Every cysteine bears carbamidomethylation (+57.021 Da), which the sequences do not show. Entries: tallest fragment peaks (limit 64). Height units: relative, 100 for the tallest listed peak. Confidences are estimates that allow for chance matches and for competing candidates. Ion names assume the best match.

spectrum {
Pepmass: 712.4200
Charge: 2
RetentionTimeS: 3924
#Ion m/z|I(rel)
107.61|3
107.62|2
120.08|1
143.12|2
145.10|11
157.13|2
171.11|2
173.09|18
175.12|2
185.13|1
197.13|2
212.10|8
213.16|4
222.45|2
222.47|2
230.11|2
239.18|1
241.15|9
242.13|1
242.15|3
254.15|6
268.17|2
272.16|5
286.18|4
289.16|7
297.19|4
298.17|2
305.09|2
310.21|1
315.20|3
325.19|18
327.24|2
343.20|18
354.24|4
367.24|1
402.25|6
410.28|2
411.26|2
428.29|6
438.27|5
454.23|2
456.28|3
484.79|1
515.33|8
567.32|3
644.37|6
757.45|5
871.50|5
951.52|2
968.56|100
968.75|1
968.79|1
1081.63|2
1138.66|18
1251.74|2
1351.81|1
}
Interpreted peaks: 175.12 is y1+; 289.16 is y3+; 402.25 is y4+; 515.33 is y5+; 644.37 is y6+; 757.45 is y7+; 871.50 is y8+; 968.56 is y9+; 484.79 is y9++; 1081.63 is y10+; 1138.66 is y11+; 1251.74 is y12+; 173.09 is b2+; 286.18 is b3+; 343.20 is b4+; 456.28 is b5+; 951.52 is y9-NH3+; 268.17 is b3-H2O+; 325.19 is b4-H2O+; 438.27 is b5-H2O+; 145.10 is a2+; 315.20 is a4+; 428.29 is a5+; 143.12 is LG-CO internal; 157.13 is AL-CO internal; 171.11 is LG internal; 185.13 is AL internal; 212.10 is PN internal; 454.23 is PNLE internal
Plausible peptides:
  TALGLPNLEIIGGR [confident, 99%]
Calculated monoisotopic mass: 1422.8195 Da
Explained intensity: 80%
Bond coverage: 11 of 13
Protein: hydroxyacylglutathione hydrolase (SMACR_02597, A0A8S9A722)
Precursor neutral mass: 1422.825 Da

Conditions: The analysed material came from Sordaria macrospora. Sample details: genotype: wild type; medium: SWG medium. Peptides were produced with trypsin as the protease. Instrument and fragmentation method: Q Exactive HF, HCD.